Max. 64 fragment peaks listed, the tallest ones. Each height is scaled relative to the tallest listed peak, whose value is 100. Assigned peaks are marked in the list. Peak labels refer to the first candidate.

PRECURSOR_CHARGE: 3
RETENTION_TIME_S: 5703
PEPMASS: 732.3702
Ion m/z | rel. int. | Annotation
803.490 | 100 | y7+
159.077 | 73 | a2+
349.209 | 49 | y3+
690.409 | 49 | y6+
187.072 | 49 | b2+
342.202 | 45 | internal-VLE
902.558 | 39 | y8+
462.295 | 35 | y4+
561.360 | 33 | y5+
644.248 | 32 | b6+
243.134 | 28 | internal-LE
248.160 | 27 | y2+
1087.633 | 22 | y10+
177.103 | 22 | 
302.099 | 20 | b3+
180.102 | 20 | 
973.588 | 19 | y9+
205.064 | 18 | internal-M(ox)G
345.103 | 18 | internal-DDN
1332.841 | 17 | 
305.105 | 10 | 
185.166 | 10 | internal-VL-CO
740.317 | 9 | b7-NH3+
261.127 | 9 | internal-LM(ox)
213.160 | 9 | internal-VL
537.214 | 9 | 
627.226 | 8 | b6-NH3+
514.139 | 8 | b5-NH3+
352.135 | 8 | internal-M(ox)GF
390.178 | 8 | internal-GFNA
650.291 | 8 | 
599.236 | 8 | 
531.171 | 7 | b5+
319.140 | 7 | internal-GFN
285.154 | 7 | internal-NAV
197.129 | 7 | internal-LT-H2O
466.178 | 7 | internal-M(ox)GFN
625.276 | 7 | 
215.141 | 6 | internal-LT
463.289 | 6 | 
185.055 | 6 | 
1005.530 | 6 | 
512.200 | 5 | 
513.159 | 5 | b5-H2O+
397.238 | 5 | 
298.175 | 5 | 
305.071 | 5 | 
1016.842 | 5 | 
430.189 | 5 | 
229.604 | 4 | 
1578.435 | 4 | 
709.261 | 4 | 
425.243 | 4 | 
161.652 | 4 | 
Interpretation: DADDNLLM(ox)GFNAVLEVLTTK
Certainty: 99%
PTMs: oxidation on M8
Calculated mass: 2194.0828 Da
Intensity explained: 82%
Backbone bonds with an ion: 13 of 19
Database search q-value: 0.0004
Source protein: Protein transport protein SEC23 (SMACR_04008, A0A8S8ZPE0)
Position in protein: 397-416
Taxon: Sordaria macrospora

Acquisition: Origin (species): Sordaria macrospora. Conditions of this sample: genotype: wild type; medium: SWG medium. The protease used was trypsin. Acquisition: HCD on Q Exactive HF.